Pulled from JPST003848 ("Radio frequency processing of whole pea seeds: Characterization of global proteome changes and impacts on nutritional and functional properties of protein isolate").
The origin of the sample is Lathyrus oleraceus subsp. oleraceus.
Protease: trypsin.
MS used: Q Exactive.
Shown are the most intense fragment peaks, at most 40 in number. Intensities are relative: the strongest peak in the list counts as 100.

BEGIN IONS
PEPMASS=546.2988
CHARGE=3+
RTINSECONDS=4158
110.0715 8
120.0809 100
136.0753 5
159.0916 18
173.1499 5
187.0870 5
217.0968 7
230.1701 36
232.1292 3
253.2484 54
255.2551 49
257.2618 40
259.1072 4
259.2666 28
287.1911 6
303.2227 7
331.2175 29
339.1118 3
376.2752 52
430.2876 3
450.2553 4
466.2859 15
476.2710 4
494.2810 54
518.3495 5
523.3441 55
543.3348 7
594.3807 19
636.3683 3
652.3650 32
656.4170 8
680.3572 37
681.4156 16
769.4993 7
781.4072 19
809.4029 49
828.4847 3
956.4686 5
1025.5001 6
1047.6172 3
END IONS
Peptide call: [TMT6plex]-TYWEFSAFK[TMT6plex]
Estimated probability: 0.99
Modified residues: a TMT 6/10/11-plex tag on the N-terminus and a TMT 6/10/11-plex tag on K9 | Chemical formula: C75[13C]8H115N13[15N]2O19 | Theoretical neutral mass: 1635.8703 Da | Mass error: +2.6 ppm | Matched intensity: 69% | Bond coverage: 8 of 8 | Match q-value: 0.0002 | Neutral mass: 1635.875 Da
Peak identities: 376.2752 -> y1, 523.3441 -> y2, 594.3807 -> y3, 681.4156 -> y4, 828.4847 -> y5, 331.2175 -> b1, 494.2810 -> b2, 680.3572 -> b3, 809.4029 -> b4, 956.4686 -> b5, 476.2710 -> b2-H2O, 1025.5001 -> b6-H2O, 303.2227 -> a1, 466.2859 -> a2, 652.3650 -> a3, 781.4072 -> a4, 120.0809 -> immonium F, 136.0753 -> immonium Y, 159.0916 -> immonium W, 230.1701 -> intact tag